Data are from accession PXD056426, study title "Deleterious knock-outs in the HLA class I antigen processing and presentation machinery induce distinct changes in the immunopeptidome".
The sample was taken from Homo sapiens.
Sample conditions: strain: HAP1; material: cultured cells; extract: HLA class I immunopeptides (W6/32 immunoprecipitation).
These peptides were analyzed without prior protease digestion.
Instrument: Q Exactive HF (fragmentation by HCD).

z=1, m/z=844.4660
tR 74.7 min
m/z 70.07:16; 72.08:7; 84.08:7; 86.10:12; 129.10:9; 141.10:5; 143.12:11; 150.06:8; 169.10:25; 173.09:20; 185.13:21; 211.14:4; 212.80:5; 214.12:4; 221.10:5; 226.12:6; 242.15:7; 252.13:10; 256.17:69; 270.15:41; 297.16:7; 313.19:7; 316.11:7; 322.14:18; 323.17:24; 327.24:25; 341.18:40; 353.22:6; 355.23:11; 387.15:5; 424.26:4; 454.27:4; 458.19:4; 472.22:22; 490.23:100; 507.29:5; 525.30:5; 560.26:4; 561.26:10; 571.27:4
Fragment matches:
- imm(P), 70.07
- imm(V), 72.08
- imm(L/I), 86.10
- int PA-CO, 141.10
- y1, 150.06
- int PA, 169.10
- int AT, 173.09
- b2, 185.13
- y2, 221.10
- int AAV, 242.15
- int PAT-H2O, 252.13
- b3, 256.17
- int PAT, 270.15
- y3, 322.14
- a4, 327.24
- int PATA, 341.18
- b4, 355.23
- y5-H2O, 472.22
- y5, 490.23
Sequences that fit: {"IAAVPATAM": 0.99}
Share of listed intensity explained: 76%
Bonds covered: 6 of 8
Protein: Fatty acid synthase (FASN, P49327)
Position in protein: 457-465
Measured neutral mass: 843.459 Da